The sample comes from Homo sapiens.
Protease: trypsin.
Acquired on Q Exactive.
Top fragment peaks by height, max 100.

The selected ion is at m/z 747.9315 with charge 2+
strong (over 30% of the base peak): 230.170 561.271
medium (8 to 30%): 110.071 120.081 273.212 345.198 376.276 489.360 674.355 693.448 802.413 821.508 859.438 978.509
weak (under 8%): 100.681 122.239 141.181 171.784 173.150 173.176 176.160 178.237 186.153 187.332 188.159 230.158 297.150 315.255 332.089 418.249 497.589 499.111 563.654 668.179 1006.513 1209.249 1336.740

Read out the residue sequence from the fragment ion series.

The precursor ion at m/z 747.9315 carries charge 2+, so its neutral mass is 1493.848 Da.

y ions in order from the C-terminus, measured from water plus a proton (19.018):
y1 376.276: +357.258 = K(+229.16)
y2 489.360: +113.084 = L/I
y4 693.448: +204.088 = a gap that could be F + G
y5 821.508: +128.060 = Q
Spacing between the final y ion and MH+: 673.35 = a gap, left open

b ladder, starting at 1.007 for a proton, read from the N-terminus:
b1 345.198: +344.191 = D with the terminal +229.16
b3 561.271: +216.073 = a gap that could be D + T, or E + S
b4 674.355: +113.084 = L/I
b5 802.413: +128.058 = Q
b6 859.438: +57.025 = G
b7 1006.513: +147.075 = F
Spacing between the final b ion and MH+ minus water: 470.33 = a gap that could be K(+229.16) + L/I

Combined: [TMT6plex]-D[216.073 Da]LQGFLK[TMT6plex]. These steps give only the mass of each gap. L is written for L/I.

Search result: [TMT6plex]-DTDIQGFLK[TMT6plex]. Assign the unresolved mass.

The gap of 216.073 is TD, calculated 216.075.
The peptide's calculated mass is 1493.850 Da.

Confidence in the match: confident, 99%
Matched peaks:
mz,ion
376.276,y1 +K[TMT6plex]
489.360,y2 +L
693.448,y4 +GF
821.508,y5 +Q
345.198,b1 +[TMT6plex]-D
561.271,b3 +TD
674.355,b4 +I
802.413,b5 +Q
859.438,b6 +G
1006.513,b7 +F
418.249,a2
978.509,a7
120.081,immonium F
230.170,cleaved tag